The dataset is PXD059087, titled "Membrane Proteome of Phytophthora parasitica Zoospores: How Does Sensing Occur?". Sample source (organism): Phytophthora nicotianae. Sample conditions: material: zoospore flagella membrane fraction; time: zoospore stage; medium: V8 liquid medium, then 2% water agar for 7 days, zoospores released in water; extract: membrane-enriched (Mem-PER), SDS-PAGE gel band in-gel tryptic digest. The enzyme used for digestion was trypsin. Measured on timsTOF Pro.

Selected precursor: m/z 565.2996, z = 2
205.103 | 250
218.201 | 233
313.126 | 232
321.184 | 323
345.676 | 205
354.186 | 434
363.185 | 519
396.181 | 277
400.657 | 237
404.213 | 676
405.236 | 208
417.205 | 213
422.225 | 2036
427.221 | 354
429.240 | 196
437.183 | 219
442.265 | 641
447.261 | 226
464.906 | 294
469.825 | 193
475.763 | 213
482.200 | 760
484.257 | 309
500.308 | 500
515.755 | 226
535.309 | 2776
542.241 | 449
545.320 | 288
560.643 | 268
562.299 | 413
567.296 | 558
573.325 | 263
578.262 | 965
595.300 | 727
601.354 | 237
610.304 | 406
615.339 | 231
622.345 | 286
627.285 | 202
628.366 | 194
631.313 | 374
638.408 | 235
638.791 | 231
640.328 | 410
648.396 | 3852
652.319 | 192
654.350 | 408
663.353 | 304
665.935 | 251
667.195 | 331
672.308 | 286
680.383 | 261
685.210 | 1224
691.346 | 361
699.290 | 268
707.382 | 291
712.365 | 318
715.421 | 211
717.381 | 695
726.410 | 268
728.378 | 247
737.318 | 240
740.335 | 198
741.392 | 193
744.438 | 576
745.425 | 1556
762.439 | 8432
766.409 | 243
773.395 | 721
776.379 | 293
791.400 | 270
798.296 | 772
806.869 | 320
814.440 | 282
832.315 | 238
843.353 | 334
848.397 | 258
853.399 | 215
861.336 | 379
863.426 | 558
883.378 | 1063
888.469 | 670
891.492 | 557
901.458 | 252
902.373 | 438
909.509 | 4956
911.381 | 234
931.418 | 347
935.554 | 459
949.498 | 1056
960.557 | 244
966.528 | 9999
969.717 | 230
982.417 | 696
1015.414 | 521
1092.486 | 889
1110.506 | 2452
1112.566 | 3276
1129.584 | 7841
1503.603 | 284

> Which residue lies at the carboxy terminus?
That is lysine (K).

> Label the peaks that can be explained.
y4 = 422.225 | y5 = 535.309 | y6 = 648.396 | y7 = 762.439 | y8 = 909.509 | y9 = 966.528 | b4 = 482.200 | y4-H2O = 404.213 | y8-H2O = 891.492 | y9-NH3 = 949.498 | b5-NH3 = 578.262 | b6-NH3 = 691.346 | internal NLLT = 442.265

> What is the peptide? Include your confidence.
YGFNLLTSSK
Chance of being right: 99%
Close rivals: -

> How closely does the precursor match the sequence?
The theoretical value, m/z 565.2980, yields a relative error of +2.8 ppm.

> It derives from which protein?
Uncharacterized protein (L914_13589, W2MXU3), residues 73 to 82.

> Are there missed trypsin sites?
There are none.